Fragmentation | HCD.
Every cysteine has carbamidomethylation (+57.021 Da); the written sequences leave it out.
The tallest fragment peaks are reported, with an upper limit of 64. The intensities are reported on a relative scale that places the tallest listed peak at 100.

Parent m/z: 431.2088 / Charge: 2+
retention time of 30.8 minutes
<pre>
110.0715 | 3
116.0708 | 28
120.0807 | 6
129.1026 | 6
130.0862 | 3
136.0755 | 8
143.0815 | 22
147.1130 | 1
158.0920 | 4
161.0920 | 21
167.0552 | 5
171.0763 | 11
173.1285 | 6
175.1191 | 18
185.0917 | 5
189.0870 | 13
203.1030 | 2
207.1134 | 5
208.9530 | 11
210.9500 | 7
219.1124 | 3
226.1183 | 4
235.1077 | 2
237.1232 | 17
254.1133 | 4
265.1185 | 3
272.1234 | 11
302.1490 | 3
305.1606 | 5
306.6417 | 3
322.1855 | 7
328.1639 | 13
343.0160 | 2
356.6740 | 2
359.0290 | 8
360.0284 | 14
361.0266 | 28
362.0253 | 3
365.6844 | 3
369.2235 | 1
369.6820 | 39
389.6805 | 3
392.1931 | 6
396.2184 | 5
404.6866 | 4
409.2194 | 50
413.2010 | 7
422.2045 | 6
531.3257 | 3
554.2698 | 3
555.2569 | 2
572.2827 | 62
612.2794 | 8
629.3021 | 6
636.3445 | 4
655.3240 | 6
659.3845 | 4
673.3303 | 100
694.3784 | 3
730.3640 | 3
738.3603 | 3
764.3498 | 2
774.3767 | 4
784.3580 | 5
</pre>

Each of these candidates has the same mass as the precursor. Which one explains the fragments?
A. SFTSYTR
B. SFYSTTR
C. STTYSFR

It's C: STTYSFR. Totals of matched b and y ions: 3 for A, 3 for B and 7 for C.

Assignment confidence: 0.99
What each peak is: 673.33 is y5, 572.28 is y4, 409.22 is y3, 161.09 is a2, 175.12 is y1, 237.12 is internal-TY-28, 189.09 is b2, 328.16 is y5-18^2, 171.08 is b2-18, 272.12 is b3-18, 136.08 is imm(Y), 322.19 is y2, 392.19 is y3-17, 655.32 is y5-18, 422.20 is prec-18^2, 120.08 is imm(F), 207.11 is internal-SF-28, 185.09 is internal-TT-18, 305.16 is y2-17, 158.09 is y1-17, 774.38 is y6, 554.27 is y4-18, 265.12 is internal-TY, 235.11 is internal-SF, 555.26 is y4-17, 203.10 is internal-TT